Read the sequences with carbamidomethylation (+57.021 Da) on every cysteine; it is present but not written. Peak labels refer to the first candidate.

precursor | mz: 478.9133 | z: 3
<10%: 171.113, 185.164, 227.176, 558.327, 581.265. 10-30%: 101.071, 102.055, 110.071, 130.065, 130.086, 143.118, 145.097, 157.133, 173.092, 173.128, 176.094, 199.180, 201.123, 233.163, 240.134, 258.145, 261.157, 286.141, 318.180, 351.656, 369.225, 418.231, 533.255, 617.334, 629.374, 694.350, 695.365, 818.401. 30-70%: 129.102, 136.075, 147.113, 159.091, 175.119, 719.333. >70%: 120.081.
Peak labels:
Imm-E	102.055
Imm-F	120.081
y1-H2O	129.102
y1-NH3	130.086
internal-LG-CO	143.118
y1	147.113
Imm-W	159.091
internal-LG	171.113
a2	233.163
y2-H2O	258.145
b2	261.157
internal-GEV	286.141
b3	318.180
y6-NH3^2	351.656
y4	418.231
y5	533.255
b6	617.334
y6	719.333
y7	818.401
Peptide: FLGEVAVWDAAEK
ID confidence: high
PTMs: none
Molecular formula: C67H99N15O20
Calculated mass: 1433.7191 Da
Mass error: -0.7 ppm
Matched intensity: 60%
Cleavages seen: 7 of 12
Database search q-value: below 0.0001
Measured neutral mass: 1433.718 Da
Order not shown by the fragments: F1-L2, E4-A6, A10-E12

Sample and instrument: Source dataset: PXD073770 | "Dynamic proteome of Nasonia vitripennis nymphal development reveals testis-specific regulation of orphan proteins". The sample was sourced from Nasonia vitripennis. Tissues crushed in liquid nitrogen, lysed in PBS with 0.1% SDS and protease inhibitors; 15 µg short-run SDS-PAGE, single band in-gel reduced, alkylated, trypsin-digested; label-free nanoLC-MS/MS on Q Exactive HF. Digested with trypsin. Measurements were performed with Q Exactive HF as the instrument.